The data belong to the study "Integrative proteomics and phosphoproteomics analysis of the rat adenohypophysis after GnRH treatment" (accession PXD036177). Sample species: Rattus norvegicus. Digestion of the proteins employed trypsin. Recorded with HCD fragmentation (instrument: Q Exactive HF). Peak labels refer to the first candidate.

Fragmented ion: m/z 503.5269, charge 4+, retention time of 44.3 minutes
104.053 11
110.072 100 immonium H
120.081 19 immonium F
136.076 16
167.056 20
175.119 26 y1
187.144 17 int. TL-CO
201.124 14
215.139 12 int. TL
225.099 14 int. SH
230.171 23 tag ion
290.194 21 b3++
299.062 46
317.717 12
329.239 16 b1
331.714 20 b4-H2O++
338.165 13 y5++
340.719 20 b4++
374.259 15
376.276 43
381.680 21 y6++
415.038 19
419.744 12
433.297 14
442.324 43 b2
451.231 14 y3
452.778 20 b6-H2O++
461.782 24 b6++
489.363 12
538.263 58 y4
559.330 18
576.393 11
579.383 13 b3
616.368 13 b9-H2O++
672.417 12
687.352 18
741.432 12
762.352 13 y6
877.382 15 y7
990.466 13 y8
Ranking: {"[+229.1629]-VLHTLEVLDSHSFER": "99%"}
Precursor error: +2.4 ppm; Share of listed intensity explained: 64%; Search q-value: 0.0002; Precursor neutral mass: 2010.078 Da